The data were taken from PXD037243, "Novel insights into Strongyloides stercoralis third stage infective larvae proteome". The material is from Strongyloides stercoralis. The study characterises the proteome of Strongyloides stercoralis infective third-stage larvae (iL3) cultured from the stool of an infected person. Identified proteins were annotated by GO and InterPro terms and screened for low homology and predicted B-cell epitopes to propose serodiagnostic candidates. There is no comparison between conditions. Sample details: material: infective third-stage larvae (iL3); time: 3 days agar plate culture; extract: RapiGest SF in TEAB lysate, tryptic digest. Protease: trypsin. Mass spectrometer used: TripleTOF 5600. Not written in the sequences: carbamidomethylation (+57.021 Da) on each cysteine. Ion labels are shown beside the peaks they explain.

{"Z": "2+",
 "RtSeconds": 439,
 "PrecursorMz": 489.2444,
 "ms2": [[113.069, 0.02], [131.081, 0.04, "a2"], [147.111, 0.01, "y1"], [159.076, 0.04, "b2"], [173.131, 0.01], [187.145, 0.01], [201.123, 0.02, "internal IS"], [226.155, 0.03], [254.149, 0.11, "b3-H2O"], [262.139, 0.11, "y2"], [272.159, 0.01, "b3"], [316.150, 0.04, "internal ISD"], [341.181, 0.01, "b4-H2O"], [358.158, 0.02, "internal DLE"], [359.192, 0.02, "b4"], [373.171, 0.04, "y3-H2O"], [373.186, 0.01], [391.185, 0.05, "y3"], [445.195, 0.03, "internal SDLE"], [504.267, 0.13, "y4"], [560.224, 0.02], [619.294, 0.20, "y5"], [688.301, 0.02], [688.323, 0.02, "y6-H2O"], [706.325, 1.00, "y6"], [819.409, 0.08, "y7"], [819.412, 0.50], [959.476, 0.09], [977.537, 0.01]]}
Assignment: GTISDLEDK
Estimated confidence: 99%
Chemical formula: C40H68N10O18
Calculated mass: 976.4713 Da
Backbone bonds with an ion: 7 of 8
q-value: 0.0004
Residues the ladder does not order: G1-T2